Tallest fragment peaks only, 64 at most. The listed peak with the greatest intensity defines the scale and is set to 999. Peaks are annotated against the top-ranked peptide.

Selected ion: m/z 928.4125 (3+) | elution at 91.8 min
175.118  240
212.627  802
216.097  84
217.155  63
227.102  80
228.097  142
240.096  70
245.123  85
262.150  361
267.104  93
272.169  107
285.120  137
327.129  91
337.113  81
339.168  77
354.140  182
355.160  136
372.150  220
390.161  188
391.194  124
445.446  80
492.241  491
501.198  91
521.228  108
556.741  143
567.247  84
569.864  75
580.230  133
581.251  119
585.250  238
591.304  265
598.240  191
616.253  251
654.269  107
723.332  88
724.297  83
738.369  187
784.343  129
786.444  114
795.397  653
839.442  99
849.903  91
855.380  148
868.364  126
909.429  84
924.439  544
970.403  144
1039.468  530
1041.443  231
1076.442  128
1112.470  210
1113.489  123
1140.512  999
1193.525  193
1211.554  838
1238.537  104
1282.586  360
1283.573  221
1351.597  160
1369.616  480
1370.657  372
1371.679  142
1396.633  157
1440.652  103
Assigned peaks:
y1 +R: 175.118
y2 +S: 262.150
y3 +E: 391.194
y4 +T: 492.241
y5 +V: 591.304
y6 +F: 738.369
y7 +G: 795.397
y8 +E: 924.439
y9 +D: 1039.468
y10 +T: 1140.512
y11 +A: 1211.554
y12 +A: 1282.586
y13 +S: 1369.616
y14 +A: 1440.652
b3 +AGS: 216.097
b5 +SS: 390.161
b7 +PE: 616.253
b9 +PA: 784.343
b10 +A: 855.380
b11 +D: 970.403
b12 +A: 1041.443
y2-NH3: 245.123
y13-H2O: 1351.597
b4-H2O: 285.120
b5-H2O: 372.150
b7-H2O: 598.240
internal PE: 227.102
internal PAAD: 355.160
internal PEPAAD: 581.251
Putative peptide: AGSSSPEPAADAAGSSASAATDEGFVTESR
Posterior probability: 99%
Runners-up: n/a
Error: -0.3 ppm; Share of listed intensity explained: 62%; Bond coverage: 21 of 29; Organism: Chlamydomonas reinhardtii; Stretches of unproven order: A1-S3, P6-E7, P8-A9, A13-S16

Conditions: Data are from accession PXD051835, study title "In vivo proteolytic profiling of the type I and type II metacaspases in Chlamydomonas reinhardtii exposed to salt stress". This sample is of Chlamydomonas reinhardtii origin. Experimental condition: material: cells; extract: N-terminal peptides enriched by strong cation exchange; mix: wild type (light label) and metacaspase mutant (heavy label). Protein digestion was performed with trypsin. Mass spectrometer: Q Exactive HF. Fragmentation method: HCD.